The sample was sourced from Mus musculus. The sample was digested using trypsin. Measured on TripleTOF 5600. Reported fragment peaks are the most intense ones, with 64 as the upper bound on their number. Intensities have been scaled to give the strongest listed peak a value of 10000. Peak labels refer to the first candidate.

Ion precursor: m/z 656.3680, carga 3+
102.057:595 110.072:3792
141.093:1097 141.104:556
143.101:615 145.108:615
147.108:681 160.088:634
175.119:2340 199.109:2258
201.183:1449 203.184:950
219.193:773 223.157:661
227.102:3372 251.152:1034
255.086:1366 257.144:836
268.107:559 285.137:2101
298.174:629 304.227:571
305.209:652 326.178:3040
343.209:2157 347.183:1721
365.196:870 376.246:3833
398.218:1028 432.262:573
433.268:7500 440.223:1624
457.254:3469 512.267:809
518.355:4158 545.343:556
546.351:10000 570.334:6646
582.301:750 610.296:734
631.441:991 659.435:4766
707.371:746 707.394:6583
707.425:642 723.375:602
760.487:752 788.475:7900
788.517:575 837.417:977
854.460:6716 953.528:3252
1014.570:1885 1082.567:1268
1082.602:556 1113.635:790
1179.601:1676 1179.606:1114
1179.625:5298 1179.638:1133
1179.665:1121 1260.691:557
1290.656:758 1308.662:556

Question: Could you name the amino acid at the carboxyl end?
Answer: Arginine (R).

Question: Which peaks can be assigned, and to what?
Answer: 175.119 -> y1, 343.209 -> y3, 457.254 -> y4, 570.334 -> y5, 707.394 -> y6, 854.460 -> y7, 953.528 -> y8, 1082.567 -> y9, 1179.625 -> y10, 1308.662 -> y11, 376.246 -> b1, 433.268 -> b2, 546.351 -> b3, 659.435 -> b4, 788.475 -> b5, 1014.570 -> b7, 1113.635 -> b8, 1260.691 -> b9, 326.178 -> y3-17, 440.223 -> y4-17, 1290.656 -> y11-18, 518.355 -> a3, 631.441 -> a4, 760.487 -> a5, 227.102 -> internal EP, 398.218 -> internal FHL, 610.296 -> internal PEVFH, 723.375 -> internal PEVFHL, 110.072 -> imm. H, 305.209 -> tag ion

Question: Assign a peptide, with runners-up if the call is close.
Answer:
* [iTRAQ8plex]-AGLLEPEVFHLNPAR [very strong]

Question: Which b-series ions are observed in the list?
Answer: b1, b2, b3, b4, b5, b7, b8 and b9.